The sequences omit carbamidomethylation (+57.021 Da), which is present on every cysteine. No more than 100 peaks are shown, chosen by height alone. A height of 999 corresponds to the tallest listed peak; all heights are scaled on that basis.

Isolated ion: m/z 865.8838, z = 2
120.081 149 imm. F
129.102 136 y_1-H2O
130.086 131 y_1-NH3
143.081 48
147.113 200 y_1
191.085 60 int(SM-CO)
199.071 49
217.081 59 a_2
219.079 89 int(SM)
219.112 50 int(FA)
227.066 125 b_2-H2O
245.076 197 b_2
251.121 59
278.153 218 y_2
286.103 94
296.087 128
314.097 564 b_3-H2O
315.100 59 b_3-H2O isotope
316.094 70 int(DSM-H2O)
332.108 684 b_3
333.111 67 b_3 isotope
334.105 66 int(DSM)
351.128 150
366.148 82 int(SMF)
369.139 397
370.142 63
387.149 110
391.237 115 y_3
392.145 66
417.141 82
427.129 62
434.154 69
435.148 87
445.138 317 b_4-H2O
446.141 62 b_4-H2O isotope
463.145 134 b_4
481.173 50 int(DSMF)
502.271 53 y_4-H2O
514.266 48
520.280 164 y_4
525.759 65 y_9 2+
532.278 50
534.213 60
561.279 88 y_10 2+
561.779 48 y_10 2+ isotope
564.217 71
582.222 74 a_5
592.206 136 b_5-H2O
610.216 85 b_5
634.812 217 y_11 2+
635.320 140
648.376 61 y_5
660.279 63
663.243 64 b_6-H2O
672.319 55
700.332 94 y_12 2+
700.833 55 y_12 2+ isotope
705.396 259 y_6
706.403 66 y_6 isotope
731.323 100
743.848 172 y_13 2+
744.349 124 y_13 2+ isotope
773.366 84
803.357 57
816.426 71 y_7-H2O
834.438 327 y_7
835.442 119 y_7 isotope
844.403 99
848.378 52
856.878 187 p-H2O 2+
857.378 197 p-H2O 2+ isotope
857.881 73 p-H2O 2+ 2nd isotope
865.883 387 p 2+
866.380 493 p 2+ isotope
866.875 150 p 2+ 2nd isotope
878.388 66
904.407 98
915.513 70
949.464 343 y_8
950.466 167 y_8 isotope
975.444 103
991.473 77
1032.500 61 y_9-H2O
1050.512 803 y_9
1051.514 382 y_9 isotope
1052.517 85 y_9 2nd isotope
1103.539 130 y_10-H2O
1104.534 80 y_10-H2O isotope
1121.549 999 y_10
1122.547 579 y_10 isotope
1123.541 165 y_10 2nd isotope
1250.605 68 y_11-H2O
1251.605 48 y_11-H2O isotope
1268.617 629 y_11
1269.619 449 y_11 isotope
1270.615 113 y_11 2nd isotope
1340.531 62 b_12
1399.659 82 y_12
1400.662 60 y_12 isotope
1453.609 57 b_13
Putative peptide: EDSMFATDEGKELMK (0.99)
Modified residues: none
Molecular formula: C72H115N17O28S2
Theoretical neutral mass: 1729.7539 Da
Precursor mass error: -0.5 ppm
Explained intensity: 82%
Cleavages seen: 13 of 14
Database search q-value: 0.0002
Protein match: 6,7-dihydropteridine reductase (PBR_2298, D8DU33)
Order not fixed by the main ion series: E1-D2

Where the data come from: Species of origin: Segatella baroniae B14. Protein extraction, SDS-PAGE, in-gel tryptic digest, STAGE tips; nano-LC (C18, 110 min gradient) on Q Exactive HF-X, label-free quantification with MaxQuant. Conditions of this sample: strain: B14; material: cells; medium: M2-B. Protease for the digest: trypsin. Fragmentation mode: HCD.